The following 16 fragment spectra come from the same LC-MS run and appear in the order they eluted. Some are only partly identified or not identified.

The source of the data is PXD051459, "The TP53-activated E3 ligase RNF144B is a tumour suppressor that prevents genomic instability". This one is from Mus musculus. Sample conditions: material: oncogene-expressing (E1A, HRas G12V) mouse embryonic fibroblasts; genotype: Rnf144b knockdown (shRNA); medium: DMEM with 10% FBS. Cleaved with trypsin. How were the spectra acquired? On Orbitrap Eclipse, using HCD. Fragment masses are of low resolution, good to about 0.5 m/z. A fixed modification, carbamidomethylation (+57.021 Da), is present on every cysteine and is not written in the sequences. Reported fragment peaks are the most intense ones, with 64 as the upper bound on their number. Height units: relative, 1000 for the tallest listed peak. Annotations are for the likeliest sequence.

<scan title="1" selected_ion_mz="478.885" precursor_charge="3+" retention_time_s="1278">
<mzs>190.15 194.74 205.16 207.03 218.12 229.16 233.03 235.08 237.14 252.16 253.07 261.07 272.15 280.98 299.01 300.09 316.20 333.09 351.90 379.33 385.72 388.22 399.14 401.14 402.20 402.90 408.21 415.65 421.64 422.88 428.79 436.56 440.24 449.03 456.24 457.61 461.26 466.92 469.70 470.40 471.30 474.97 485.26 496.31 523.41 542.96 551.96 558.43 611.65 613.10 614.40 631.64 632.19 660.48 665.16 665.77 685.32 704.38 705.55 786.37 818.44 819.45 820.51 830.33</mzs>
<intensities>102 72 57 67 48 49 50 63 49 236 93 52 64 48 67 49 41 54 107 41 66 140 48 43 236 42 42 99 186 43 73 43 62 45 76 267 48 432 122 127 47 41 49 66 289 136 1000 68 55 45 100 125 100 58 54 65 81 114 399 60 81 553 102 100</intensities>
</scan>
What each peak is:
m/z 252.16: y4²⁺ or b5²⁺
m/z 333.09: b3
m/z 351.90: y7²⁺
m/z 388.22: y3
m/z 402.20: y8²⁺
m/z 421.64: y12³⁺
m/z 457.61: b10-H2O²⁺ or y9-H2O²⁺
m/z 466.92: y9²⁺ or b10²⁺
m/z 523.41: y10²⁺
m/z 551.96: y11²⁺
m/z 614.40: y6-NH3 or b6-H2O
m/z 632.19: b6
m/z 660.48: y13²⁺
m/z 685.32: y7-NH3
Interpretation: DGCGLETAAGN[+0.9840]GRR 0.90
Species: Mus musculus | Residues whose order the peaks leave open: L5-E6, A8-N11, G12-R14

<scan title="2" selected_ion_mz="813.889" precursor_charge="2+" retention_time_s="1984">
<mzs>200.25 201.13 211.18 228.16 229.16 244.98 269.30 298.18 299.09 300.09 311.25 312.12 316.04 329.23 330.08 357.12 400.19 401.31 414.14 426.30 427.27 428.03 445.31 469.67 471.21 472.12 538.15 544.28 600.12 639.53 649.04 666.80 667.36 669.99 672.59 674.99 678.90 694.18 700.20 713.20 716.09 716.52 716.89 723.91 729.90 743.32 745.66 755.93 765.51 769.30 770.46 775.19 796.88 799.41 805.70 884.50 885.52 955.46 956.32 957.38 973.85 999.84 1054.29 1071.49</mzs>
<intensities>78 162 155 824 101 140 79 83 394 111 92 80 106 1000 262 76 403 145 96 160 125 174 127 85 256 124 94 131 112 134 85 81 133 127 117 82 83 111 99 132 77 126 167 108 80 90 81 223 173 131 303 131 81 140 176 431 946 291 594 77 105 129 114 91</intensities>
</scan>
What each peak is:
m/z 200.25: a2
m/z 211.18: b2-NH3
m/z 228.16: b2
m/z 299.09: b3
m/z 311.25: y3-H2O
m/z 329.23: y3
m/z 400.19: y4
m/z 401.31: y4 isotope
m/z 428.03: b4
m/z 471.21: y5
m/z 743.32: b7
m/z 769.30: y8
m/z 884.50: y9
m/z 955.46: y10
Interpretation: VQAEDEAN[+0.9840]GLQAAPGR 0.65 or VQAEDEANGLQ[+0.9840]AAPGR 0.35
These differ only in where the modification sits.
Species: Mus musculus

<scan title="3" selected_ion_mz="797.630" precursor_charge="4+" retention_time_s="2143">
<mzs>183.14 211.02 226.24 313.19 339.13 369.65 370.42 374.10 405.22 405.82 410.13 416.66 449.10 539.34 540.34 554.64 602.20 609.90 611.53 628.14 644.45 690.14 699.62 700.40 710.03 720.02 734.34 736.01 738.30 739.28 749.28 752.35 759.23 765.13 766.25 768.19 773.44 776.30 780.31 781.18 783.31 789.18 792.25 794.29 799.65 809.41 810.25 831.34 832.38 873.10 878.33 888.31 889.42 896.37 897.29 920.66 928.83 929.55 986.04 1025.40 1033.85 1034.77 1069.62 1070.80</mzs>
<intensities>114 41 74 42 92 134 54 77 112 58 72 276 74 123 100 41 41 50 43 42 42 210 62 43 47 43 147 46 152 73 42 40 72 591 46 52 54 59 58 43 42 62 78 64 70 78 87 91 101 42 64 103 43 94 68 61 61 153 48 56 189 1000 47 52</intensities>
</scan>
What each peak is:
m/z 183.14: a2
m/z 211.02: b2
m/z 339.13: b3
m/z 369.65: b7²⁺
m/z 374.10: y3
m/z 405.22: b8²⁺
m/z 410.13: b4
m/z 416.66: y8²⁺
m/z 734.34: y7
m/z 738.30: b7
m/z 739.28: b7 isotope
m/z 765.13: y23³⁺
m/z 809.41: b8
m/z 831.34: y8
m/z 878.33: b9-H2O
m/z 888.31: y9
m/z 889.42: y9 isotope
m/z 896.37: b9
m/z 897.29: b9 isotope
m/z 928.83: y18²⁺
m/z 1033.85: y20²⁺
m/z 1069.62: y21²⁺
Interpretation: PIQAEAQASPGAPINQSGHQDTTGPGSTDAQR 0.99
Species: Mus musculus | Residues whose order the peaks leave open: P1-I2, E5-Q7, P10-G11, P13-I14, N15-T23, G26-D29, A30-R32

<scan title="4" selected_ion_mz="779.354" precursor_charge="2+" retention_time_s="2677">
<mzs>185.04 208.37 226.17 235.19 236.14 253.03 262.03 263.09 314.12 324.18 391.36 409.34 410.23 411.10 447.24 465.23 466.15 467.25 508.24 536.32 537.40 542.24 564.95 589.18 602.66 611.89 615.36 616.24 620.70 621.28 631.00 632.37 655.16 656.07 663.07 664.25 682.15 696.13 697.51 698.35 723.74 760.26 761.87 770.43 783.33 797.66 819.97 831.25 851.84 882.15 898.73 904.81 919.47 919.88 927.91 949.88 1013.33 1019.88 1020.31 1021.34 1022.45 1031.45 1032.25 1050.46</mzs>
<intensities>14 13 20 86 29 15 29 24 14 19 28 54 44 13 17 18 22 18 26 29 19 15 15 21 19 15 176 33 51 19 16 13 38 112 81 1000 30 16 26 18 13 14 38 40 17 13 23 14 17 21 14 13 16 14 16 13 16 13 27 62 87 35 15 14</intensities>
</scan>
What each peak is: nothing assigned
Interpretation: no confident match

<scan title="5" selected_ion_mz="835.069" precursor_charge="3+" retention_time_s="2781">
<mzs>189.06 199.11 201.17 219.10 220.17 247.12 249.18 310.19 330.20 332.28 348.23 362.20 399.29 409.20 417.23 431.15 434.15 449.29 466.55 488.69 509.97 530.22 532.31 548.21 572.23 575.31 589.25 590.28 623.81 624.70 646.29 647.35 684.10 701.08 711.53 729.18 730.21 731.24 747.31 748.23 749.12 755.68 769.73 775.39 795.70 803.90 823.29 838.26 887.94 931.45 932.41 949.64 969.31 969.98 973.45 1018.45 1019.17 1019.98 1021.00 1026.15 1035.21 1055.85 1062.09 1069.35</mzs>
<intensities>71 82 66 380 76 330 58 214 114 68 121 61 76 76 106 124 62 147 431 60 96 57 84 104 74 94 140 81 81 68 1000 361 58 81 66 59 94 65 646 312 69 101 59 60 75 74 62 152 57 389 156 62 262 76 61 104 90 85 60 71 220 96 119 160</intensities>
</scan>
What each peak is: nothing assigned
Interpretation: none found

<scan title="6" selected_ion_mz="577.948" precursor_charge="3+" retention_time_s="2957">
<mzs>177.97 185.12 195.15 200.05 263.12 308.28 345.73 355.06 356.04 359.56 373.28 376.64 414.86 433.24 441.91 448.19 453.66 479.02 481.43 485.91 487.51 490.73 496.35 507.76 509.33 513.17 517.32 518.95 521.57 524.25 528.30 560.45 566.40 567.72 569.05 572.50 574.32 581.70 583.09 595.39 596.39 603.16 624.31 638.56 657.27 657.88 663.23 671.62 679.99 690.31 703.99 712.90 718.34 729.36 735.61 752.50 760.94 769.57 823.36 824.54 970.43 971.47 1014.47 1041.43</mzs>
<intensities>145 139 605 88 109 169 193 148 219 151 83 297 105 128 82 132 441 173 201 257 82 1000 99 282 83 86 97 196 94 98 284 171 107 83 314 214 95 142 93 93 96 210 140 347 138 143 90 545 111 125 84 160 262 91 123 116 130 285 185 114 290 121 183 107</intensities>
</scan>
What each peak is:
m/z 195.15: b2
m/z 263.12: y2
m/z 308.28: b3
m/z 490.73: b13³⁺
m/z 507.76: y8²⁺
m/z 524.25: b5
m/z 528.30: y4
m/z 671.62: b12²⁺
m/z 712.90: y12²⁺
m/z 718.34: b7
m/z 735.61: b13²⁺
m/z 769.57: y13²⁺
m/z 1014.47: y8
Interpretation: GHLESGHPELFHQLM 0.99
Species: Mus musculus | Residues whose order the peaks leave open: G1-H2, E4-S5, G6-H7, P8-F11, L14-M15

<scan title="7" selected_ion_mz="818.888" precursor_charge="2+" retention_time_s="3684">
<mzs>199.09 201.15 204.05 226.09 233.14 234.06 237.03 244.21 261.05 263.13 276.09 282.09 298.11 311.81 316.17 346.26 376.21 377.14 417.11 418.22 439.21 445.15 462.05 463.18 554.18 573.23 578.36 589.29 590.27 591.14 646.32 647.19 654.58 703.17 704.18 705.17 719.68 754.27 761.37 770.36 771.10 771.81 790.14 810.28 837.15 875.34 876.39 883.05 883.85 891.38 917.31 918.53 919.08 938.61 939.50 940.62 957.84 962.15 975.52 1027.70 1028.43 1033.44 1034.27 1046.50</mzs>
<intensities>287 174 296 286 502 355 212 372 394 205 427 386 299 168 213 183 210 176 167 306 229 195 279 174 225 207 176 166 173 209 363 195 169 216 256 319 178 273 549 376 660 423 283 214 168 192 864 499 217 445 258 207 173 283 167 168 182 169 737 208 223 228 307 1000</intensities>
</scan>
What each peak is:
m/z 201.15: b2
m/z 298.11: b3-H2O
m/z 316.17: b3
m/z 418.22: y4
m/z 445.15: b4-H2O
m/z 463.18: b4
m/z 573.23: b5-H2O
m/z 591.14: b5
m/z 646.32: y6
m/z 647.19: y6 isotope
m/z 761.37: y7
m/z 876.39: y8
m/z 975.52: y9
m/z 1046.50: y10
Interpretation: EADFQAVDN[+0.9840]EVGLTK 0.98
Species: Mus musculus | Residues whose order the peaks leave open: E1-A2, E10-V11, G12-K15

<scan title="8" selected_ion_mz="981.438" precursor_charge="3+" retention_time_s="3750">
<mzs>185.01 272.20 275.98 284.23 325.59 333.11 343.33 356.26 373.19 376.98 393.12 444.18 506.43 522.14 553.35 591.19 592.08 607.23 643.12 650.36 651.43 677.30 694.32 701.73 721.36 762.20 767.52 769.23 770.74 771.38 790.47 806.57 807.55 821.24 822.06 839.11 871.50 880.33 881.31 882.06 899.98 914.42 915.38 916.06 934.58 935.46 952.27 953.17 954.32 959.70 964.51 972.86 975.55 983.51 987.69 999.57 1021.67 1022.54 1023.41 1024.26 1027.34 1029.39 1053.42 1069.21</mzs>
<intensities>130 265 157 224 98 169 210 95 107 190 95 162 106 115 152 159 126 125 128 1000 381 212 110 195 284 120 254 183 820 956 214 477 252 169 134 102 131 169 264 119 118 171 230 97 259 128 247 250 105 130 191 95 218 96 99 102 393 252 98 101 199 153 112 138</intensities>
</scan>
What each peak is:
m/z 272.20: y2
m/z 343.33: y3
m/z 393.12: b4
m/z 444.18: y4
m/z 769.23: b7
m/z 770.74: y14²⁺
m/z 806.57: y7
m/z 807.55: y7 isotope
m/z 880.33: b17²⁺
m/z 934.58: y8
m/z 1021.67: y9
m/z 1022.54: y9 isotope
m/z 1069.21: b20²⁺
Interpretation: GGYDGYRPSFSNTPN[+0.9840]SGYSQSQFTAPR 0.75 or GGYDGYRPSFSNTPNSGYSQ[+0.9840]SQFTAPR 0.05 or anything else 0.20
These differ only in where the modification sits.
Species: Mus musculus

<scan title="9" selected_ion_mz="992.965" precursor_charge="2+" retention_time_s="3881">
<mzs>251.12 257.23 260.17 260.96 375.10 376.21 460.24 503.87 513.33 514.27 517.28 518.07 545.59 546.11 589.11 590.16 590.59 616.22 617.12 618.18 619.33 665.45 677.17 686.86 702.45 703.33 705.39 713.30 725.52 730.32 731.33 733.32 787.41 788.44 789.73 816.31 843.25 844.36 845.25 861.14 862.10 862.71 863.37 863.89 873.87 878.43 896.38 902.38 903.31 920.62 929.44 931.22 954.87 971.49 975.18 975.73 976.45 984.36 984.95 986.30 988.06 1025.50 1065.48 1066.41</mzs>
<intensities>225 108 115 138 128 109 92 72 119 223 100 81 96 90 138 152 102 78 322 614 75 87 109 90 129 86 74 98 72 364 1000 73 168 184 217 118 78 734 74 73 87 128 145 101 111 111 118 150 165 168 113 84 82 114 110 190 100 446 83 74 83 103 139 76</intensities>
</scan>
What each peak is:
m/z 260.17: y2
m/z 260.96: b2
m/z 375.10: y3
m/z 517.28: a4
m/z 616.22: y5
m/z 677.17: a5
m/z 705.39: b5
m/z 713.30: y6-NH3
m/z 730.32: y6
m/z 787.41: y7
m/z 902.38: y8 or b7-H2O
m/z 903.31: b7-NH3
m/z 984.36: parent-H2O²⁺
m/z 1065.48: y9
Interpretation: LFFHCSQYN[+0.9840]GNLQDLK 0.80 or LFFHCSQYNGN[+0.9840]LQDLK 0.10 or LFFHCSQYNGNLQ[+0.9840]DLK 0.10
These differ only in where the modification sits.
Species: Mus musculus

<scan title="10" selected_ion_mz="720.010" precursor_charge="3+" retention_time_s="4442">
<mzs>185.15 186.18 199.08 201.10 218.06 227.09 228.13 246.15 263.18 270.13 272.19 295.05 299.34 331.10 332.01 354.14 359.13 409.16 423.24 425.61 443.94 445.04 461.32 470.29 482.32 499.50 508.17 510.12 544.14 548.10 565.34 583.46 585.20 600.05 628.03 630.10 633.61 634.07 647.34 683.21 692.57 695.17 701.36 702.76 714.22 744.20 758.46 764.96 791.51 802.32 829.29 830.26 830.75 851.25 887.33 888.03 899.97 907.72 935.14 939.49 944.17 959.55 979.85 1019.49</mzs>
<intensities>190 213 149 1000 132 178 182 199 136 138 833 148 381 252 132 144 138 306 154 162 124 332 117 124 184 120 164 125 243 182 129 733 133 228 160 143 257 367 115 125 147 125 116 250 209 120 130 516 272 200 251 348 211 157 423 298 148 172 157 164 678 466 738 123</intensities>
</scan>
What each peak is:
m/z 201.10: b2
m/z 272.19: b3
m/z 423.24: y3
m/z 470.29: y7²⁺
m/z 482.32: b5-NH3
m/z 583.46: y9²⁺
m/z 634.07: y10²⁺
m/z 683.21: y11²⁺ or y5-H2O
m/z 701.36: y5
m/z 714.22: parent-H2O³⁺
m/z 764.96: y12²⁺
m/z 802.32: y6
m/z 830.26: y13²⁺
m/z 887.33: y14²⁺
m/z 939.49: y7
m/z 944.17: y15²⁺
m/z 979.85: y16²⁺
Interpretation: SLALNMYVTPEHTYDFEK 0.99
Species: Mus musculus | Residues whose order the peaks leave open: S1-L2, Y7-V8, P10-E11, Y14-D15, F16-K18

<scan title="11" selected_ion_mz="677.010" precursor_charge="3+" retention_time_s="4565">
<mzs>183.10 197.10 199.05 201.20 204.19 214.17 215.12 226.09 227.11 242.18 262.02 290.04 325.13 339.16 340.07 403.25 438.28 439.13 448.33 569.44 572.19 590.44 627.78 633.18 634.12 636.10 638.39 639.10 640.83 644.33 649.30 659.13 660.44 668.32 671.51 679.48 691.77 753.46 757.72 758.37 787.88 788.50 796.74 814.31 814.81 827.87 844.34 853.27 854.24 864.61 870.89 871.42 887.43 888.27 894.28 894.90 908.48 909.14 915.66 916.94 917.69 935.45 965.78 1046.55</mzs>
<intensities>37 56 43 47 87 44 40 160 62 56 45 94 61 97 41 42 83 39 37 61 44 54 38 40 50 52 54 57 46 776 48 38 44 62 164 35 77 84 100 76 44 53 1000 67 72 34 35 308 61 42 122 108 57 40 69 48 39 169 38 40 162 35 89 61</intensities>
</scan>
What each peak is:
m/z 197.10: b2
m/z 204.19: y2
m/z 325.13: b3
m/z 438.28: b4
m/z 640.83: y10²⁺
m/z 644.33: y16³⁺
m/z 796.74: y13²⁺
m/z 853.27: y14²⁺
m/z 864.61: b8
m/z 887.43: y7-NH3
m/z 888.27: y7-NH3 isotope
m/z 916.94: y15²⁺
m/z 965.78: y16²⁺
Interpretation: VPQLPITN[+0.9840]FNRDWQDGK 0.40 or VPQLPITNFN[+0.9840]RDWQDGK 0.30 or VPQLPITNFNRDWQ[+0.9840]DGK 0.25
These differ only in where the modification sits.
Species: Mus musculus

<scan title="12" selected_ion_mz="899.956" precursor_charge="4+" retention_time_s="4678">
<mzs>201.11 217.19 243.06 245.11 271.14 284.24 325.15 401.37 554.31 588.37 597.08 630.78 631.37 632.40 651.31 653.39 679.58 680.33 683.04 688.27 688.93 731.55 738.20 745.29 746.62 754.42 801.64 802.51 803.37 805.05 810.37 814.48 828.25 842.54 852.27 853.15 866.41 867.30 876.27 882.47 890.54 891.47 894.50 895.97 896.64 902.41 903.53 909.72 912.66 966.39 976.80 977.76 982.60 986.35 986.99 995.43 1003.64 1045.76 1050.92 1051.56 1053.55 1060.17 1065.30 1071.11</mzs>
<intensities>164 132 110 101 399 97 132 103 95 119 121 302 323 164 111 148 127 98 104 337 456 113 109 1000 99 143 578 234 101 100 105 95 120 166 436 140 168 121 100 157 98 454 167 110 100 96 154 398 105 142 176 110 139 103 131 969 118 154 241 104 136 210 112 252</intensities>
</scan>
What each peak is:
m/z 243.06: a3
m/z 271.14: b3
m/z 401.37: y3
m/z 554.31: b6
m/z 597.08: b12²⁺
m/z 630.78: y11²⁺
m/z 651.31: y5
m/z 653.39: b7
m/z 683.04: b14²⁺
m/z 688.27: y12²⁺
m/z 745.29: y20³⁺ or y13²⁺
m/z 801.64: y14²⁺
m/z 805.05: b16²⁺
m/z 852.27: y15²⁺
m/z 866.41: y7
m/z 867.30: y7 isotope
m/z 890.54: b18²⁺
m/z 909.72: y16²⁺
m/z 966.39: y17²⁺
m/z 995.43: y18²⁺
m/z 1003.64: y8
Interpretation: GNVVALVHDTEGATDEGNDTLLN[+0.9840]GLSHQSHLILR 0.98
Species: Mus musculus | Residues whose order the peaks leave open: G1-V3, V4-L6, H8-G12, A13-T14, D15-E16, G24-S26, Q28-S29, H30-L31, I32-R34

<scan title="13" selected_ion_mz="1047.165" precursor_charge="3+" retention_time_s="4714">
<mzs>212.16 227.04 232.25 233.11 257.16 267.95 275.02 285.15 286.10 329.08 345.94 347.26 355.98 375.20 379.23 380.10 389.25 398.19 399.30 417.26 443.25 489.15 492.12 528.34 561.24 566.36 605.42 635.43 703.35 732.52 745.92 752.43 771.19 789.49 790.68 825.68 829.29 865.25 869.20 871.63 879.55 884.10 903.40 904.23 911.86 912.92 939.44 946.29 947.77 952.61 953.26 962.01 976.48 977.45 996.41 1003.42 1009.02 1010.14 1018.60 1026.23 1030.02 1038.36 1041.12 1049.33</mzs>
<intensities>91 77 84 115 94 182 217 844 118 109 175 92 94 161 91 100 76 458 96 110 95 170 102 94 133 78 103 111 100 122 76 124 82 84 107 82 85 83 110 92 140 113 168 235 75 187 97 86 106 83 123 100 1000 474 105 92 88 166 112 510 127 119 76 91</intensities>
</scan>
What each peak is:
m/z 257.16: a2
m/z 285.15: b2
m/z 375.20: y3-H2O
m/z 398.19: b3
m/z 399.30: b3 isotope
m/z 561.24: b4
m/z 635.43: y5
m/z 732.52: b12²⁺
m/z 745.92: y13²⁺
m/z 789.49: y14²⁺
m/z 825.68: b14²⁺
m/z 869.20: b15²⁺
m/z 879.55: y7
m/z 903.40: b16-H2O²⁺
m/z 962.01: b17²⁺
m/z 976.48: y8
m/z 977.45: y8 isotope
m/z 1026.23: b18²⁺
m/z 1041.12: parent-H2O³⁺
Interpretation: FHIYN[+0.9840]GTRPCESVSSSVQLPEDELFAR 0.98
Species: Mus musculus | Residues whose order the peaks leave open: F1-H2, N5-S12, S16-V17, E21-D22, E23-R27

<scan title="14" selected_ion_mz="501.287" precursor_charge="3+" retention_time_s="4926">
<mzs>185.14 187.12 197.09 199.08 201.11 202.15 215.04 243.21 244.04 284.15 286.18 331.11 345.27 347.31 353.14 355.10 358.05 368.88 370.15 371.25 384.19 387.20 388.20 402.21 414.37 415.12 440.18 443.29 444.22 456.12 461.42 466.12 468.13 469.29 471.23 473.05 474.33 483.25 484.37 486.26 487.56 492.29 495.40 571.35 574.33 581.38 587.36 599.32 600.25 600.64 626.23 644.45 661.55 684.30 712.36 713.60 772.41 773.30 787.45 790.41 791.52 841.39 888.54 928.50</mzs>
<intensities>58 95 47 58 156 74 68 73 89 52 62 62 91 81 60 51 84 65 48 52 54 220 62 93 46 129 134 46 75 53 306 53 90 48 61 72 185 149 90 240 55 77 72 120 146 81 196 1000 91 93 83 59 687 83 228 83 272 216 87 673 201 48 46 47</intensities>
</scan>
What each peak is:
m/z 331.11: y6²⁺
m/z 347.31: y3
m/z 353.14: b3-H2O
m/z 371.25: b3
m/z 444.22: y4-NH3
m/z 461.42: y4
m/z 486.26: b4
m/z 571.35: a5
m/z 574.33: y5
m/z 581.38: b5-H2O
m/z 599.32: b5
m/z 600.25: b5 isotope
m/z 661.55: y6
m/z 712.36: b6
m/z 772.41: y7-H2O
m/z 790.41: y7
m/z 791.52: y7 isotope
m/z 841.39: b7
m/z 928.50: b8
Interpretation: KLEDILESINSIK 0.99
Species: Mus musculus | Residues whose order the peaks leave open: K1-E3, S11-K13

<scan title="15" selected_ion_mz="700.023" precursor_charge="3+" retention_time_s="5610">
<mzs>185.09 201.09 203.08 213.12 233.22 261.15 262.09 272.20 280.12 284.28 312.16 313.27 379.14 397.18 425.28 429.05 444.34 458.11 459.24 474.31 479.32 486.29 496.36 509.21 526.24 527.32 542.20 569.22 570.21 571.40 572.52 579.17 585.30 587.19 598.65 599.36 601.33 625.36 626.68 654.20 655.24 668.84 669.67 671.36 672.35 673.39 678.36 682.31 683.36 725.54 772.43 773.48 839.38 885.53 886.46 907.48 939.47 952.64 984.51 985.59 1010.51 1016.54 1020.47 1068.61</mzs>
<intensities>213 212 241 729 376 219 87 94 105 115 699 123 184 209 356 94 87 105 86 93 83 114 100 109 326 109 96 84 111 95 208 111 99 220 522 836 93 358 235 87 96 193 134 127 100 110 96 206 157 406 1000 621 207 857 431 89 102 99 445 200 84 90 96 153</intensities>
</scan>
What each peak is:
m/z 261.15: y2-NH3
m/z 272.20: a3
m/z 379.14: b4-H2O
m/z 397.18: b4
m/z 479.32: y5
m/z 570.21: y10²⁺
m/z 839.38: y8
m/z 984.51: y18²⁺
Interpretation: EGLPLMVFANWRGFSGGMK at M+1 0.30 or anything else 0.70

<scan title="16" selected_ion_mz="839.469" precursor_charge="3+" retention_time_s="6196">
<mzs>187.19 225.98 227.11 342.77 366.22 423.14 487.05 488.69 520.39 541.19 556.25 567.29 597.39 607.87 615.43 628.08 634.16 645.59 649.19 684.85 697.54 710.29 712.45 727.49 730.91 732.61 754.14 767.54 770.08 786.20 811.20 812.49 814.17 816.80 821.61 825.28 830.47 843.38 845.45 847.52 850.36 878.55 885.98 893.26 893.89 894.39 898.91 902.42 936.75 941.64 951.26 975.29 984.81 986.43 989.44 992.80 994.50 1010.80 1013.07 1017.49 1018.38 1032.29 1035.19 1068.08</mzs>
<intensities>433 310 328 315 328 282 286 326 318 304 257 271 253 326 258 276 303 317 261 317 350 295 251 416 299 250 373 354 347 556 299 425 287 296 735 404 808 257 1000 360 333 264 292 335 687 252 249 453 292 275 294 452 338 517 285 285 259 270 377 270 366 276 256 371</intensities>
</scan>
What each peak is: nothing assigned
Interpretation: no peptide assigned